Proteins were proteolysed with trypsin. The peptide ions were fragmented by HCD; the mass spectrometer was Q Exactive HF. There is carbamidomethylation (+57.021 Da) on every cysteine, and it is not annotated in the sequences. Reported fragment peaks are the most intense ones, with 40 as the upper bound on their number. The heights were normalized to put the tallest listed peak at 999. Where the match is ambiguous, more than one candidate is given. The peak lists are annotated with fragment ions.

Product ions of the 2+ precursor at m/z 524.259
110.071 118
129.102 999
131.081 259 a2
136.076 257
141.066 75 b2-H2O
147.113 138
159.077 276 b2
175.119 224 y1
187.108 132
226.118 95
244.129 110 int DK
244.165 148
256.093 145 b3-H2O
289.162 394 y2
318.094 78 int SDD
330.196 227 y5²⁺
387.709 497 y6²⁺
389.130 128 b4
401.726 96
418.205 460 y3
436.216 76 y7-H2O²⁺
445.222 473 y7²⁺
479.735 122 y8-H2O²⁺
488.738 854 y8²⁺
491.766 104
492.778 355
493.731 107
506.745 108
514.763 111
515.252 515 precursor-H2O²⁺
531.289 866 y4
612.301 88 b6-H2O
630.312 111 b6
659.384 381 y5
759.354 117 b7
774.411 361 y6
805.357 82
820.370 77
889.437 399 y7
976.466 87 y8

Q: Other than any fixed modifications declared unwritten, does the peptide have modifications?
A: No.

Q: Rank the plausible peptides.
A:
* ASDDKLENR (almost certain)

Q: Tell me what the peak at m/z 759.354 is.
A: The peak at m/z 759.354 is assigned to b7, which represents the first 7 residues (ASDDKLE), charge 1+.